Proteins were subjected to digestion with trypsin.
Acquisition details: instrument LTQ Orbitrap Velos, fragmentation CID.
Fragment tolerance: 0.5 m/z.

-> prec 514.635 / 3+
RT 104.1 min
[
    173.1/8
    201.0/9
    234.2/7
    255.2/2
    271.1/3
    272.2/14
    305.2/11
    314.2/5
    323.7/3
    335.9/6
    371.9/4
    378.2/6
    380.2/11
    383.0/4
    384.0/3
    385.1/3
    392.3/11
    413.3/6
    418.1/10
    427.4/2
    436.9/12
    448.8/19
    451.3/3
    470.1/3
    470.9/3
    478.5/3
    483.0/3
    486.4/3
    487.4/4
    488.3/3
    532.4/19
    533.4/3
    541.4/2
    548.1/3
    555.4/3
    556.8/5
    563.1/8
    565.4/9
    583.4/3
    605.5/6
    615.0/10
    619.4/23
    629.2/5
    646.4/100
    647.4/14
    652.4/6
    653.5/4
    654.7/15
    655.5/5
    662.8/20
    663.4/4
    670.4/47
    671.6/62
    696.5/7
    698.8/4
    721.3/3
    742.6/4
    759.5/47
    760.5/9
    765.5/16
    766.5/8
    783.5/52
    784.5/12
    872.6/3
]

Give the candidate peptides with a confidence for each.
TVLVQELINNIASK
Confidence in the match: 99%

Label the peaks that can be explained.
a2 (173.1) | b2 (201.0) | y2 (234.2) | y3 (305.2) | b3 (314.2) | y6^2 (323.7) | y7^2 (380.2) | b7^2 (392.3) | b4 (413.3) | y8^2 (436.9) | b8^2 (448.8) | y5 (532.4) | y5 M+1 (533.4) | b5 (541.4) | y10^2 (565.4) | y11^2 (615.0) | b11^2 (619.4) | y6 (646.4) | y6 M+1 (647.4) | b6-18 (652.4) | b6 (670.4) | y12^2 (671.6) | y7 (759.5) | y7 M+1 (760.5) | b7-18 (765.5) | b7-18 M+1 (766.5) | b7 (783.5) | b7 M+1 (784.5) | y8 (872.6)